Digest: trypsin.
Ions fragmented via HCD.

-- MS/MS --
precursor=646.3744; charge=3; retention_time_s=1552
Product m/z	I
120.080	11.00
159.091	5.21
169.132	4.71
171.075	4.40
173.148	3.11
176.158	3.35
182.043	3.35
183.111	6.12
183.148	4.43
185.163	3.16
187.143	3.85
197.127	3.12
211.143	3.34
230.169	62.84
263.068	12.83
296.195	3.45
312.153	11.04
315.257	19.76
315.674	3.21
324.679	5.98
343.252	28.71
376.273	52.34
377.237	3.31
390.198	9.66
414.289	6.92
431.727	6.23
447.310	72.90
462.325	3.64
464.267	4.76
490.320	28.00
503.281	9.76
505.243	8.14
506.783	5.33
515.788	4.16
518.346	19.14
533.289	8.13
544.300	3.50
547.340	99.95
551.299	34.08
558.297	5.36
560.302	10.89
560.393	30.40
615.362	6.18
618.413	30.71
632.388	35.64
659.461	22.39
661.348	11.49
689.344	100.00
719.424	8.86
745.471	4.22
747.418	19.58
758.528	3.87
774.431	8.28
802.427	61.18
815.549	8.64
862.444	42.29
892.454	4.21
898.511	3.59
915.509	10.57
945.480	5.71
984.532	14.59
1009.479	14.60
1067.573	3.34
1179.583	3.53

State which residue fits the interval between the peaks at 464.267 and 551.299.
For a gap of 87.032, the match is serine (S), with residue mass 87.032.

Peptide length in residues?
14 amino acid residues.

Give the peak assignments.
m/z 376.273: y(1)
m/z 447.310: y(2)
m/z 560.393: y(3)
m/z 659.461: y(4)
m/z 758.528: y(5)
m/z 815.549: y(6)
m/z 377.237: b(1)
m/z 464.267: b(2)
m/z 551.299: b(3)
m/z 747.418: b(5)
m/z 862.444: b(6)
m/z 1009.479: b(7)
m/z 1179.583: b(9)
m/z 533.289: b(3)-H2O
m/z 945.480: b(7)-CH4SO
m/z 719.424: a(5)
m/z 312.153: PVD internal
m/z 120.080: immonium F
m/z 230.169: whole tag

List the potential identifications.
* [+229.1629]-FSSPVDM[+15.9949]LGVVLAK[+229.1629], almost certain, 99%

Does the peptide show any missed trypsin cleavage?
None present.

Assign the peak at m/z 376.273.
m/z 376.273 is y(1): the last residue (K), charge 1+.